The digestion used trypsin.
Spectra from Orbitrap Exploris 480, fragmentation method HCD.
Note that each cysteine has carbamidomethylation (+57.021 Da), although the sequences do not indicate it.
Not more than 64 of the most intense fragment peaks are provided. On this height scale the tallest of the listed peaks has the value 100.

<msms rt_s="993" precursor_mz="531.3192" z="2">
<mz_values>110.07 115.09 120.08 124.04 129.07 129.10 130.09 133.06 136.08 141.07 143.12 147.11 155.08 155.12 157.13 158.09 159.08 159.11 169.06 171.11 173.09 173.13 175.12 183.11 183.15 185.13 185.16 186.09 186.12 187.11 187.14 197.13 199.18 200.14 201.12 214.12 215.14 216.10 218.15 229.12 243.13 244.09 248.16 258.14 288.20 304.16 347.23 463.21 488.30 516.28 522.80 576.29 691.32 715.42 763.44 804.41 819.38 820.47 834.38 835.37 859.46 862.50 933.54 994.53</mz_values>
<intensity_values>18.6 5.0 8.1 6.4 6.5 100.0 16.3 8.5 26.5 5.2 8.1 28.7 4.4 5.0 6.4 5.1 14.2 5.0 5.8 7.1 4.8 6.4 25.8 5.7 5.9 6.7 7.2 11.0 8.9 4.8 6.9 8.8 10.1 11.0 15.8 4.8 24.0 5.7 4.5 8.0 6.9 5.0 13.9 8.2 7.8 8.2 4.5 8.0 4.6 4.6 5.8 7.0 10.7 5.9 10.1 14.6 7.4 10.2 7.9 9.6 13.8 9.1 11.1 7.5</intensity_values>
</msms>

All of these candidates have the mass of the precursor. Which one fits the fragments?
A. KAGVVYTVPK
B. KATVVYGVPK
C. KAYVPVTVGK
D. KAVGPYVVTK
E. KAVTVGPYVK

Option: D; peptide: KAVGPYVVTK.

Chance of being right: 99%
Assigned peaks:
129.10 → y1-18
130.09 → y1-17
136.08 → imm Y
147.11 → y1
183.11 → b2-17
200.14 → b2
248.16 → y2
347.23 → y3
522.80 → prec-17^2+
715.42 → b7
763.44 → y7
862.50 → y8
933.54 → y9